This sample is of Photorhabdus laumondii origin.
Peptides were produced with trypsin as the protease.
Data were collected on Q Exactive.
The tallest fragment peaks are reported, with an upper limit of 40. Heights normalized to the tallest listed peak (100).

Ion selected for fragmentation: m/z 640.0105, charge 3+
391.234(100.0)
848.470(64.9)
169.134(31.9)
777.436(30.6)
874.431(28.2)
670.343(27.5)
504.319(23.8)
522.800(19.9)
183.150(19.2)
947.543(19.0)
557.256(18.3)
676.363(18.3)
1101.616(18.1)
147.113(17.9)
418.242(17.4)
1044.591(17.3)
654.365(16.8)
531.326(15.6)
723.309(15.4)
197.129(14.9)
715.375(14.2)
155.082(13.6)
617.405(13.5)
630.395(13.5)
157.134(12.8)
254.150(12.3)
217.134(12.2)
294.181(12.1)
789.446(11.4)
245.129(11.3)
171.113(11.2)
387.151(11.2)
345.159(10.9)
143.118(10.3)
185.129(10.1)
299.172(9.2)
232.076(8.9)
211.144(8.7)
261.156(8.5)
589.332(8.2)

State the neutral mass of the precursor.
The value is 1917.010 Da, the product of (m/z − 1.00728) and 3.

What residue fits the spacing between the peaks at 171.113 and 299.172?
The spacing of 128.059 matches glutamine (Q), whose residue mass is 128.059.

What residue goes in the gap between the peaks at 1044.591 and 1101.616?
Observed 57.025, residue mass 57.021, matched to glycine (G).

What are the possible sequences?
VAQEEIFGPVAC[Carbamidomethyl]LLPFK
Confidence: 99%

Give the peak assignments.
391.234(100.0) [y(3)+]
848.470(64.9) [y(7)+]
169.134(31.9) [int(PV-CO)]
777.436(30.6) [y(6)+]
874.431(28.2) [b(8)+]
670.343(27.5) [b(6)+]
504.319(23.8) [y(4)+]
522.800(19.9) [y(9)++]
183.150(19.2) [int(LP-CO)]
947.543(19.0) [y(8)+]
557.256(18.3) [b(5)+]
676.363(18.3) [n/a]
1101.616(18.1) [y(10)+]
147.113(17.9) [y(1)+]
418.242(17.4) [n/a]
1044.591(17.3) [y(9)+]
654.365(16.8) [int(PVAC[Carbamidomethyl]LL)]
531.326(15.6) [n/a]
723.309(15.4) [n/a]
197.129(14.9) [int(PV)]
715.375(14.2) [n/a]
155.082(13.6) [int(GP)]
617.405(13.5) [y(5)+]
630.395(13.5) [n/a]
157.134(12.8) [n/a]
254.150(12.3) [int(GPV)]
217.134(12.2) [int(PF-CO)]
294.181(12.1) [y(2)+]
789.446(11.4) [n/a]
245.129(11.3) [int(PF)]
171.113(11.2) [b(2)+]
387.151(11.2) [int(QEE)]
345.159(10.9) [int(AC[Carbamidomethyl]L)]
143.118(10.3) [a(2)+]
185.129(10.1) [n/a]
299.172(9.2) [b(3)+]
232.076(8.9) [int(AC[Carbamidomethyl])]
211.144(8.7) [int(LP)]
261.156(8.5) [int(IF)]
589.332(8.2) [n/a]

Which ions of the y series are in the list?
y1, y2, y3, y4, y5, y6, y7, y8, y9 and y10.

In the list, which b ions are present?
b2, b3, b5, b6 and b8.

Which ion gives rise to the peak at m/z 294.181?
The m/z 294.181 peak is y(2)+, meaning the last 2 residues (FK), charge 1+.